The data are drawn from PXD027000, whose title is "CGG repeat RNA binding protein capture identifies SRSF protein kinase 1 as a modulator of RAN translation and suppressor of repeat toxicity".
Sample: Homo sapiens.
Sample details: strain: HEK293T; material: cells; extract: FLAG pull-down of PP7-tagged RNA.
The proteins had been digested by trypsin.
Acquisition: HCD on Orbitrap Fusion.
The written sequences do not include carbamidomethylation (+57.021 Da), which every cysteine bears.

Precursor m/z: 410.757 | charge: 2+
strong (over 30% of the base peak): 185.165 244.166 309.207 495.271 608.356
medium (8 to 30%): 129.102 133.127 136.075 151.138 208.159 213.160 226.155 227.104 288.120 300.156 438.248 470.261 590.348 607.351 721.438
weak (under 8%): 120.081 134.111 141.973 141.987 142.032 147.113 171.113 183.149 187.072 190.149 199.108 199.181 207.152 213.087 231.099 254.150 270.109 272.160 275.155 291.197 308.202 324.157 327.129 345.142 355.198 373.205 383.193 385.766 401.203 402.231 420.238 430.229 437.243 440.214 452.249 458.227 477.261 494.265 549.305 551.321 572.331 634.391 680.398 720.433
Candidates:
- VLLGETGK(+4) - secure
Modifications: a SILAC label on K8
Chemical formula: C36H61[2H]4N9O12
Calculated monoisotopic mass: 819.5004 Da
Intensity explained: 67%
Backbone bonds with an ion: 7 of 7
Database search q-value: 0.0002
Taxon: Homo sapiens
Measured neutral mass: 819.499 Da
Marked peaks: 608.356 is y6; 185.165 is a2; 495.271 is y5; 309.207 is y3; 213.160 is b2; 721.438 is y7; 208.159 is y2; 133.127 is y1-H2O; 151.138 is y1; 300.156 is LGE internal; 288.120 is GET internal; 590.348 is y6-H2O; 438.248 is y4; 420.238 is y4-H2O; 477.261 is y5-H2O; 190.149 is y2-H2O; 270.109 is GET-H2O internal; 171.113 is LG internal; 187.072 is GE internal; 291.197 is y3-H2O; 134.111 is y1-NH3; 401.203 is LGET internal; 345.142 is GETG internal; 231.099 is ET internal; 213.087 is ET-H2O internal